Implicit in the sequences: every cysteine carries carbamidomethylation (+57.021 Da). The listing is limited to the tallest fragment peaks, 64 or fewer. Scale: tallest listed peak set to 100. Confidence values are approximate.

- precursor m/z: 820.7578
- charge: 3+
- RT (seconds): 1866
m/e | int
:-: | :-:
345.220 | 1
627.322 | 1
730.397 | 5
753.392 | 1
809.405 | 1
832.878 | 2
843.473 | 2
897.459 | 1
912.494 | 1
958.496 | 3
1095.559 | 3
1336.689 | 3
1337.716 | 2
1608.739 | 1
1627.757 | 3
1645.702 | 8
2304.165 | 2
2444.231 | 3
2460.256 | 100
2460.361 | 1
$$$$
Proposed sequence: RHTTTTLTPDQIHDIGQAEVAR
Assignment confidence: strong
Modifications: none | Molecular formula: C103H170N34O36 | Calculated monoisotopic mass: 2459.2517 Da | Precursor mass error: -0.1 ppm | Intensity explained: 83% | Cleavages seen: 8 of 21 | Protein: Conserved hypothetical cytosolic protein (CCNA_01109, A0A0H3C8N6) | Location: 275-296 | Measured neutral mass: 2459.252 Da | Residues the ladder does not order: H2-T8, P9-D10, Q11-I12, G16-E19, V20-R22
Annotated peaks: {"345.220": "y3", "730.397": "y7", "843.473": "y8", "958.496": "y9", "1095.559": "y10", "1336.689": "y12", "2304.165": "y21", "912.494": "b8", "809.405": "b14^2+", "2460.256": "parent"}

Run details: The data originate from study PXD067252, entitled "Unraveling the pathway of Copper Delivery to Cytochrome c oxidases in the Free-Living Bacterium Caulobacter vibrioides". Organism(s): Caulobacter vibrioides NA1000. Recorded for this sample: strain: NA1000; material: whole cells. Digested with trypsin. Which instrument? timsTOF Pro.